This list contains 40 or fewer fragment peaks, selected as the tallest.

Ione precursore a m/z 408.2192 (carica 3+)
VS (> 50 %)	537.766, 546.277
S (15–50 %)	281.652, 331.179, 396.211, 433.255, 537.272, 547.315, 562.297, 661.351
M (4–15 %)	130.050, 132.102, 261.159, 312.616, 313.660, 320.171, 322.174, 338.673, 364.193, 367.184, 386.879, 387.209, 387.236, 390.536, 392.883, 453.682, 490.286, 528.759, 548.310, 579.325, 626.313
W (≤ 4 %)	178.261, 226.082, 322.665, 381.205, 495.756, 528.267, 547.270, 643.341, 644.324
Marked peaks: 132.102 y1 +L; 490.286 y4 +KET; 661.351 y6 +NG; 331.179 y6++; 320.171 b2 +RY; 433.255 b3 +L; 562.297 b4 +E; 281.652 b4++; 338.673 b5++ +N; 367.184 b6++ +G; 495.756 b8++ +KE; 546.277 b9++ +T; 643.341 y6-H2O; 644.324 y6-NH3; 322.174 y6-H2O++; 322.665 y6-NH3++; 537.272 b9-H2O++; 537.766 b9-NH3++
Assignment: RYLENGKETL
Assignment confidence: very strong
Modifications: none | Chemical formula: C53H87N15O18 | Error: +0.3 ppm | Cleavages seen: 7 of 9 | Neutral mass: 1221.636 Da | Stretches of unproven order: R1-Y2, K7-E8

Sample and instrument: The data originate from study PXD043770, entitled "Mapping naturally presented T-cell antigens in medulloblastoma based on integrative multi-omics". The sample was obtained from Homo sapiens. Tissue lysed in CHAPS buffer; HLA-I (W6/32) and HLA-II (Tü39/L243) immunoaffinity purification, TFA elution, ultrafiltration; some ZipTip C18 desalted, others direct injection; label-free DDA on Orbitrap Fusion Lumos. Which protease was used? None; the peptides were measured undigested. Fragmentation: CID; instrument: Orbitrap Fusion Lumos.